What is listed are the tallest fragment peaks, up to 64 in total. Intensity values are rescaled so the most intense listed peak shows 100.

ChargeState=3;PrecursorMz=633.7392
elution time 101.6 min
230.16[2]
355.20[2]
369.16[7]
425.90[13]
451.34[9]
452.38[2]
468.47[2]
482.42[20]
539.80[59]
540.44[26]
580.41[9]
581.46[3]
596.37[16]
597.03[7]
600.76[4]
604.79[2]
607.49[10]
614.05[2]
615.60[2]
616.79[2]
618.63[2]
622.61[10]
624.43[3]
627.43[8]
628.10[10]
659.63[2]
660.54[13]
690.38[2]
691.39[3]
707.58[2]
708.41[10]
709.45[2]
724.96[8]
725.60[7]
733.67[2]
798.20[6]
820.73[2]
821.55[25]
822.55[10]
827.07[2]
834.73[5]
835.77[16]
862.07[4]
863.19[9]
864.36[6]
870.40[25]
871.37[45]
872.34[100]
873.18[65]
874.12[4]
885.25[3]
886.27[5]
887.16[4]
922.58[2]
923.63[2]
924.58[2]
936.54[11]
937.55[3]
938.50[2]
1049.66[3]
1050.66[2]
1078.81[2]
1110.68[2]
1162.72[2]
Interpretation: [TMTpro]-K[TMTpro]LIDIQEK[TMTpro]
Reliability: toss-up
Alternatives: [TMTpro]-K[TMTpro]IIDIQEK[TMTpro] - toss-up
The sequence fits with Ile and with Leu.
Observed mass: 1898.196 Da
Fragment annotation for the first candidate: 425.90 (b2++), 451.34 (y1), 452.38 (y1 M+1), 482.42 (b3++), 539.80 (b4++), 580.41 (y2), 581.46 (y2 M+1), 596.37 (b5++), 628.10 (parent-H2O+++), 660.54 (b6++), 691.39 (y3-NH3), 708.41 (y3), 724.96 (b7++), 821.55 (y4), 822.55 (y4 M+1), 936.54 (y5), 937.55 (y5 M+1), 1049.66 (y6), 1050.66 (y6 M+1), 1078.81 (b4), 1162.72 (y7)

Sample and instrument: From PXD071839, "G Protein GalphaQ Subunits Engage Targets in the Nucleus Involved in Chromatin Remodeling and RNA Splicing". The sample under study is from Homo sapiens. Protein digestion was performed with trypsin. Spectra were acquired by CID fragmentation; the instrument was Orbitrap Fusion. Fragments were measured at unit resolution, so match them within 0.5 m/z.